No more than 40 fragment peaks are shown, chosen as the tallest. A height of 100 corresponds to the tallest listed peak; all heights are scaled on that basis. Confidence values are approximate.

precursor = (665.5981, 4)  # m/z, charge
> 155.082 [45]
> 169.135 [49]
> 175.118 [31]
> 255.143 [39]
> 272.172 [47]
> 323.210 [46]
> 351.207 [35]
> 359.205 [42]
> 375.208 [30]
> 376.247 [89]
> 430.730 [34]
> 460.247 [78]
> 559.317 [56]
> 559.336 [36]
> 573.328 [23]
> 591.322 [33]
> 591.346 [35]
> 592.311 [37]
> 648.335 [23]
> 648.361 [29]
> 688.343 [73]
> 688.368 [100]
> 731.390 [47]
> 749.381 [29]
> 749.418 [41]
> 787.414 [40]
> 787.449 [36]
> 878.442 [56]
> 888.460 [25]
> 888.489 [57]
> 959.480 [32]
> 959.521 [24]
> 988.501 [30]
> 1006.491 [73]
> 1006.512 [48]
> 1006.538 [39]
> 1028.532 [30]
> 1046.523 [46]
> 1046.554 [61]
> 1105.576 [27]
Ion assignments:
155.082	internal PG
175.118	y1
255.143	y2-NH3
272.172	y2
359.205	y3
376.247	b1
460.247	y4
559.317	y5
573.328	b3-H2O
591.346	b3
648.361	b4
688.368	y6
731.390	b5-H2O
749.418	b5
878.442	b6
888.489	y8
959.521	y9
988.501	b7-H2O
1006.512	b7
1028.532	y10-H2O
1046.554	y10
1105.576	b8
Candidate peptides:
1) (+304.21)-ASQGTEQVASPGPVSATVEVTSPR (0.99)
Molecular formula: C105[13C]7H187N32[15N]O41
Mass error: -5.1 ppm
Bond coverage: 16 of 23
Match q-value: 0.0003
From protein: IF rod domain-containing protein (SYNM, A0ABI7WH75)
Protein positions: 1089-1112
Organism: Felis catus

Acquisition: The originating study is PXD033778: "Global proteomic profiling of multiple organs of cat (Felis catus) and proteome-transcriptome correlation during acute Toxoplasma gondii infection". organism=Felis catus. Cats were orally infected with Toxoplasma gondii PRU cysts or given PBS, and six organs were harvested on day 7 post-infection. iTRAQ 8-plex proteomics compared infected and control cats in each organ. The proteins underwent trypsin digestion. MS instrument: TripleTOF 5600.